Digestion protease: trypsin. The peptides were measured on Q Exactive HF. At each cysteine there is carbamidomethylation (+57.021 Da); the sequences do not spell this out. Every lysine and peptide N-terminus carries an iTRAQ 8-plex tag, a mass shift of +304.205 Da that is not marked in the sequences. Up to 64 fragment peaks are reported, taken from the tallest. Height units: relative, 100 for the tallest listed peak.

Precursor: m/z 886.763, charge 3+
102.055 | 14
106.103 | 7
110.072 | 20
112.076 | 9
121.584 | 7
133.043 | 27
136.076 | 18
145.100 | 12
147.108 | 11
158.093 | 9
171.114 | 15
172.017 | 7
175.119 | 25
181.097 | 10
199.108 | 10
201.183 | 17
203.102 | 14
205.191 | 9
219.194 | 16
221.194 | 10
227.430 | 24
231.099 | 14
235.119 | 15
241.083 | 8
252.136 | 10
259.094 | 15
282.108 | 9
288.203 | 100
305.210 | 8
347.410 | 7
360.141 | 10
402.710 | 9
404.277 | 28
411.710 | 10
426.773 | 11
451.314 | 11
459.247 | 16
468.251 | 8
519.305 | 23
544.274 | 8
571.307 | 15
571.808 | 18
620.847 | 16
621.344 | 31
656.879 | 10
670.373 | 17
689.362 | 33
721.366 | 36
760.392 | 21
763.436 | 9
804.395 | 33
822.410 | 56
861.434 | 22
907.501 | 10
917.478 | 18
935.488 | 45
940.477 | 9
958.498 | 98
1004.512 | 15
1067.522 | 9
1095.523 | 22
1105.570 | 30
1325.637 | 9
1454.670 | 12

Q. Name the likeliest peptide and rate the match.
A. VDSDTLCTEEVFPTAGAGTDLR
Est. probability: 0.99

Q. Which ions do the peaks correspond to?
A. 102.06 imm E | 133.04 imm C(cam) | 158.09 y1-NH3 | 171.11 int(PT-CO) | 175.12 y1 | 181.10 int(PT-H2O) | 199.11 int(PT) | 203.10 int(TE-CO) | 231.10 int(TE) | 241.08 int(EE-H2O) | 259.09 int(EE) | 288.20 y2 | 305.21 whole tag | 360.14 int(TEE) | 404.28 b1 | 519.31 b2 | 544.27 y5-NH3 | 689.36 y7 | 721.37 b4 | 760.39 y8 | 804.40 b5-H2O | 822.41 b5 | 861.43 y9 | 907.50 a6 | 917.48 b6-H2O | 935.49 b6 | 940.48 y10-H2O | 958.50 y10 | 1095.52 b7 | 1105.57 y11 | 1325.64 b9 | 1454.67 b10

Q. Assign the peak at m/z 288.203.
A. The peak at m/z 288.203 belongs to y2, i.e. the last 2 residues (LR), charge 1+.

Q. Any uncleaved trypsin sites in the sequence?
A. Missed sites: 0.

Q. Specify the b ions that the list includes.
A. b1, b2, b4, b5, b6, b7, b9 and b10.